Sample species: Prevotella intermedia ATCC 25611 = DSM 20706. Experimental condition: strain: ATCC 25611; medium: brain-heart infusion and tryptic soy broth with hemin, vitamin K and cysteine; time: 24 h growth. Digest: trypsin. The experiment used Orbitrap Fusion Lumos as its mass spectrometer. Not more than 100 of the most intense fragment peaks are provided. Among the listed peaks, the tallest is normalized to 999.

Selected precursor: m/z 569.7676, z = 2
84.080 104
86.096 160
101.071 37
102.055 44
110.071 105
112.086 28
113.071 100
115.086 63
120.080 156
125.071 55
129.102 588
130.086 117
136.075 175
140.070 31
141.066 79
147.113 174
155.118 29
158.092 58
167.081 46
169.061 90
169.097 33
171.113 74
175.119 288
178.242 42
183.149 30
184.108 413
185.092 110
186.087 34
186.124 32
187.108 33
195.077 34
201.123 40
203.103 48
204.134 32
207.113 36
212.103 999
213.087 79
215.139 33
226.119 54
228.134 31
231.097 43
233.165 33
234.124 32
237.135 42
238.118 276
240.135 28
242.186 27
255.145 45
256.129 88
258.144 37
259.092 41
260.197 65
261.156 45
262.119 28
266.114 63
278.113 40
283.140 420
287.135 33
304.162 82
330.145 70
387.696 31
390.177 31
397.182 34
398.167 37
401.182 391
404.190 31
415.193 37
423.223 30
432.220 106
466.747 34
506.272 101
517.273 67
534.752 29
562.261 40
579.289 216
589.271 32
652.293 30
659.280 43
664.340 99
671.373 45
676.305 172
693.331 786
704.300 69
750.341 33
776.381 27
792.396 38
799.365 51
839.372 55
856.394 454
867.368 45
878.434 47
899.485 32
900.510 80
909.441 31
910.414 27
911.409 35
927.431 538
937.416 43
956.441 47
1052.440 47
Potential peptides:
  (+26.02)-ANAYNFQER, 85%
Theoretical neutral mass: 1137.5203 Da
Intensity explained: 52%
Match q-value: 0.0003
Observed mass: 1137.521 Da
Stretches of unproven order: A1-N2
Ion assignments: 101.071 is imm(Q), 102.055 is imm(E), 112.086 is imm(R-NH3), 120.080 is imm(F), 136.075 is imm(Y), 158.092 is y1-NH3, 175.119 is y1, 184.108 is a2, 186.087 is int(NA), 195.077 is b2-NH3, 212.103 is b2, 234.124 is int(NF-CO), 255.145 is a3, 262.119 is int(NF), 266.114 is b3-NH3, 278.113 is int(YN), 283.140 is b3, 287.135 is y2-NH3, 304.162 is y2, 390.177 is int(NFQ), 415.193 is y3-NH3, 432.220 is y3, 562.261 is y4-NH3, 579.289 is y4, 676.305 is y5-NH3, 693.331 is y5, 839.372 is y6-NH3, 856.394 is y6, 927.431 is y7